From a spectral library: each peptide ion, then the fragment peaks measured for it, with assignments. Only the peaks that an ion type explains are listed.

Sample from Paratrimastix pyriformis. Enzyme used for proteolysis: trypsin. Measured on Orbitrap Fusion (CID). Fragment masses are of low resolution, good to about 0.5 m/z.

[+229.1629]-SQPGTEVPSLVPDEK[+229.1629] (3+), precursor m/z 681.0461
```text
(359.3 17) [y4^2+ or y1-17]
(376.4 3) [y1]
(408.8 2) [y5^2+]
(455.8 2) [b7-18^2+]
(464.7 9) [b7^2+]
(557.3 18) [y8^2+ or b9^2+]
(604.3 26) [b10-18^2+]
(613.4 15) [b10^2+]
(653.9 5) [b11-18^2+]
(662.9 100) [b11^2+]
(717.5 75) [y4]
(816.4 10) [y5]
(829.5 4) [b6]
(928.7 19) [b7]
(1113.7 6) [y8]
(1225.8 2) [b10]
(1324.9 6) [b11]
(1325.9 2) [b11 M+1]
```
ID confidence: secure

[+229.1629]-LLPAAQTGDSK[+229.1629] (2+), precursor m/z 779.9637
```text
(315.4 10) [a1]
(343.3 30) [b1]
(376.3 2) [y1]
(428.4 6) [a2]
(456.3 47) [b2]
(457.2 3) [b2 M+1]
(463.3 44) [y2]
(578.3 3) [y3]
(608.8 6) [y10^2+]
(624.4 6) [b4]
(635.3 6) [y4]
(695.4 6) [b5]
(736.3 11) [y5]
(771.0 9) [p-18^2+]
(823.5 6) [b6]
(846.4 2) [y6-18]
(847.6 3) [y6-17]
(864.4 6) [y6]
(924.7 4) [b7]
(935.6 8) [y7]
(1006.6 4) [y8]
(1085.5 3) [y9-18]
(1096.8 33) [b9]
(1103.8 100) [y9]
(1216.9 16) [y10]
```
ID confidence: secure

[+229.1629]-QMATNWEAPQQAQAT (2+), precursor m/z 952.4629
```text
(489.3 2) [b2]
(560.3 3) [b3]
(661.3 3) [b4]
(743.4 64) [y7]
(775.4 10) [b5]
(796.4 3) [y8-18]
(814.5 33) [y8]
(943.5 10) [y9 or b6-18]
(961.5 6) [b6]
(1090.6 40) [b7]
(1129.7 5) [y10]
(1161.7 100) [b8]
(1162.5 12) [b8 M+1]
(1243.7 2) [y11]
(1344.8 3) [y12]
(1386.9 4) [b10]
(1514.8 5) [b11]
(1585.9 9) [b12]
```
ID confidence: secure

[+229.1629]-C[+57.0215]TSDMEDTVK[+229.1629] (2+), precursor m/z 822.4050
```text
(376.3 15) [y1]
(576.3 50) [y3]
(691.3 22) [y4]
(693.3 100) [b4]
(802.4 16) [y5-18]
(813.4 80) [p-18^2+]
(951.5 49) [y6]
(953.3 13) [b6]
(1068.4 57) [b7]
(1268.7 24) [b9]
```
ID confidence: secure

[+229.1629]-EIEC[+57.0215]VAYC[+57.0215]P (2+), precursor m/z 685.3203
```text
(258.1 10) [y2-18]
(276.2 41) [y2]
(439.2 11) [y3]
(510.2 8) [y4]
(676.3 10) [p-18^2+]
(761.4 5) [b4]
(860.5 29) [b5]
(931.5 69) [b6]
(1094.6 100) [b7]
(1095.5 9) [b7 M+1]
(1254.8 49) [b8]
```
ID confidence: secure